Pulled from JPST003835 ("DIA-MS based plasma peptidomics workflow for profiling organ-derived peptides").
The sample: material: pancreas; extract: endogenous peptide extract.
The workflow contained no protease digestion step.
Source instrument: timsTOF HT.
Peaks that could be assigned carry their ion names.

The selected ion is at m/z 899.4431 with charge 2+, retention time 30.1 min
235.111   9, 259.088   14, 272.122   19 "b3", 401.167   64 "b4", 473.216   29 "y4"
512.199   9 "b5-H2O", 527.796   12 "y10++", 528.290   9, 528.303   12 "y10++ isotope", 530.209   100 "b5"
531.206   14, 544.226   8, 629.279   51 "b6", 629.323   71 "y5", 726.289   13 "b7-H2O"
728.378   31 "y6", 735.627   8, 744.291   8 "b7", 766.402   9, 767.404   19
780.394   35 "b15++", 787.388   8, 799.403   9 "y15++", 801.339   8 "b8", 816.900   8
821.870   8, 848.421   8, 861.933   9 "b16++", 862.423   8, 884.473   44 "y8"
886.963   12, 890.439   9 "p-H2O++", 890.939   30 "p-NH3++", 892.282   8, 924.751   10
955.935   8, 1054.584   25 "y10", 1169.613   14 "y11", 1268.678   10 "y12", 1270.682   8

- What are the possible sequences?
  (ac)-SAAEEVDGLGVVRPHYG [very strong, 99%]